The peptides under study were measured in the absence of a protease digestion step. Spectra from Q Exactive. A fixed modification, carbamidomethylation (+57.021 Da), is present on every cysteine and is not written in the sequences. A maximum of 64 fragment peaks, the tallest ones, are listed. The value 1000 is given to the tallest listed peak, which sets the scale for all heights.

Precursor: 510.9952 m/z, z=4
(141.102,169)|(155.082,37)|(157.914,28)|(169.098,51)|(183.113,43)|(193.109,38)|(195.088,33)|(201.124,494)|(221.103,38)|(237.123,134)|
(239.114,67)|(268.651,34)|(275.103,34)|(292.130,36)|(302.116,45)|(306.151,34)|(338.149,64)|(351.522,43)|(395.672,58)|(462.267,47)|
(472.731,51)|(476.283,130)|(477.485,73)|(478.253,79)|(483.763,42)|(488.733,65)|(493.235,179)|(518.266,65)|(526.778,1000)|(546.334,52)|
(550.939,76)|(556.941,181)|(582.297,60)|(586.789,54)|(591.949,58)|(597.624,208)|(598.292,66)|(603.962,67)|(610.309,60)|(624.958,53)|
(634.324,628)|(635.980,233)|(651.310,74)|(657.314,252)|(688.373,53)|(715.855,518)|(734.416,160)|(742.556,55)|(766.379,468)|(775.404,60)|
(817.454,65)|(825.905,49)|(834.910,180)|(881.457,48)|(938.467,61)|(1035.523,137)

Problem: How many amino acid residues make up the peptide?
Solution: Residues: 18.

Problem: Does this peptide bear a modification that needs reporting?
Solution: Affirmative: oxidation on M4.

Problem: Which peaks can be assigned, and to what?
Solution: 141.102 a2, 155.082 internal PG, 169.098 b2, 201.124 y2-H2O, 221.103 internal HT-H2O, 239.114 internal HT, 302.116 internal PGM[Oxidation], 351.522 y9^3+, 462.267 y4, 478.253 y8^2+, 493.235 y17^4+, 518.266 y9-NH3^2+, 526.778 y9^2+, 556.941 y14^3+, 582.297 y10-NH3^2+, 624.958 y16^3+, 634.324 y11^2+, 657.314 y17^3+, 688.373 y6-NH3, 715.855 y12^2+, 766.379 y13^2+, 775.404 y7-NH3, 825.905 y14-H2O^2+, 834.910 y14^2+, 938.467 y8-NH3, 1035.523 y9-NH3

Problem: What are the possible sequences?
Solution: APGM[Oxidation]HTYSQPYSSRSRLS
Reliability: confident, 99%